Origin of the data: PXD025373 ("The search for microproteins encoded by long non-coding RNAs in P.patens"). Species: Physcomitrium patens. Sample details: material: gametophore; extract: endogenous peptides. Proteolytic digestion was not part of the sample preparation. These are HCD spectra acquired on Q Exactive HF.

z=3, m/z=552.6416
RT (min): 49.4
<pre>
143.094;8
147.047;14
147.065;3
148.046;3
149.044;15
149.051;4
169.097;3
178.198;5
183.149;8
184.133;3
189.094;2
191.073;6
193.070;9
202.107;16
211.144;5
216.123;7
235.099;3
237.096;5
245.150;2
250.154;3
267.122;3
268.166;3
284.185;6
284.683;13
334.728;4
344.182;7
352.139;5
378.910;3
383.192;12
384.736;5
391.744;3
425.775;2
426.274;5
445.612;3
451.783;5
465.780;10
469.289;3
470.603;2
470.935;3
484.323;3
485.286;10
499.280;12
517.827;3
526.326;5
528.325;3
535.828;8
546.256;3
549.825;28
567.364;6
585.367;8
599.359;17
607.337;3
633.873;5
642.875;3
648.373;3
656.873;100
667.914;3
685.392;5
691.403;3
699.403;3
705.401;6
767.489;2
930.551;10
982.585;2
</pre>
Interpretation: RGLAAKGIYPAVDPLD
Posterior probability: 90%
Other possibilities: none in contention
Mass error: -0.8 ppm | Cleavages seen: 7 of 15 | Protein: ATP synthase subunit beta, chloroplastic (atpB, P80658) | Location: 354-369 | Order not fixed by the main ion series: R1-A5, K6-I8, P10-A11, L15-D16
Assignments:
344.182  y(3)
469.289  b(5)
767.489  b(8)
930.551  b(9)
465.780  b(9)++
549.825  b(11)++
599.359  b(12)++
656.873  b(13)++
705.401  b(14)++
268.166  internal PAV
383.192  internal PAVD